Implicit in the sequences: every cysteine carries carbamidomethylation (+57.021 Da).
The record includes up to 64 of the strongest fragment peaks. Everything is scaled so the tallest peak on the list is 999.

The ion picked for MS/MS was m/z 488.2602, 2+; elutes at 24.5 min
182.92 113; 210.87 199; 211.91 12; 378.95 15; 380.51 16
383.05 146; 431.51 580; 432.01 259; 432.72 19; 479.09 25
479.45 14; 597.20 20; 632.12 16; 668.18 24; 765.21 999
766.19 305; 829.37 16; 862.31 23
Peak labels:
668.18,y6
765.21,y7 +P
383.05,y7++
862.31,y8 +P
431.51,y8++
210.87,b2 +LP
829.37,b8
182.92,a2
479.09,p-H2O++
766.19,y7 iso1
Leading candidate: LPPAASYEK
Estimated confidence: very strong
Other contenders: none close
Chemical formula: C45H70N10O14 | Error: -1.5 ppm | Stretches of unproven order: A4-E8

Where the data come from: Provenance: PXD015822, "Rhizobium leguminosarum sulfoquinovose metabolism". The sample derives from Rhizobium cf. leguminosarum. Digestion protease: trypsin. Instrument: LTQ Orbitrap Elite, CID. The fragment scans are low resolution (about ±0.5 m/z).